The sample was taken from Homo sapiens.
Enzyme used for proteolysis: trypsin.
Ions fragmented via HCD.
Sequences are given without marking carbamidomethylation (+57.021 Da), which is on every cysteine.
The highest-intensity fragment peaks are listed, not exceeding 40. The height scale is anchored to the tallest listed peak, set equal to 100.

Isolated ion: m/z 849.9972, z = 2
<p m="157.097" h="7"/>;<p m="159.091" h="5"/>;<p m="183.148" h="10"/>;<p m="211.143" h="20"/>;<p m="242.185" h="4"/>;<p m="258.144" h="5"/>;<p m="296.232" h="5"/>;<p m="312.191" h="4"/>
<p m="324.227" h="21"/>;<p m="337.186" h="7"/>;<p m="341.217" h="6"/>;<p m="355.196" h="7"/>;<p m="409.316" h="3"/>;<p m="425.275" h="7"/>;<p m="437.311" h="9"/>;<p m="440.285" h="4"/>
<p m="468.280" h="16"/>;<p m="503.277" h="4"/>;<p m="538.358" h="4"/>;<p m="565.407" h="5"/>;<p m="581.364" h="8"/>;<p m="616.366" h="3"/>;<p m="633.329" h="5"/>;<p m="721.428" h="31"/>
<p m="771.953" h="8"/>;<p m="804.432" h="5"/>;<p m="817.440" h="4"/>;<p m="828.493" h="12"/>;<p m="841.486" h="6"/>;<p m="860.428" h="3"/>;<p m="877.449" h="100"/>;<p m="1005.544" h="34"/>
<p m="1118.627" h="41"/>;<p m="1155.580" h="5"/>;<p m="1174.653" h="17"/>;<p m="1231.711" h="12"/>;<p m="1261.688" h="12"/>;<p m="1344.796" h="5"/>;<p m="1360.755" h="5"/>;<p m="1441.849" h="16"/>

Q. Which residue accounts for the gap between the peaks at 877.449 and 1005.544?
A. The peaks are 128.095 apart, matching lysine (K) with residue mass 128.095.

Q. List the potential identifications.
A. [Carbamyl]-LTPLILKPFGNSISR
Est. probability: 99%
Alternative assignments: none in contention

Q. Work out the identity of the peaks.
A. 157.097: b1; 183.148: internal PL-CO; 211.143: internal PL; 242.185: internal LK; 258.144: b2; 312.191: internal TPL; 324.227: internal PLI; 337.186: b3-H2O; 355.196: b3; 425.275: internal TPLI; 437.311: internal PLIL; 468.280: b4; 503.277: y9++; 565.407: internal PLILK; 581.364: b5; 633.329: y6; 721.428: y13++; 771.953: y14++; 841.486: parent-NH3++; 860.428: y8-NH3; 877.449: y8; 1005.544: y9; 1118.627: y10; 1231.711: y11; 1344.796: y12; 1441.849: y13
Probable second peptide in the scan: VIQVSPFLLALSGNSR (2+, m/z 850.99): 341.217: b3; 440.285: b4; 1174.653: y11; 1261.688: y12; 1360.755: y13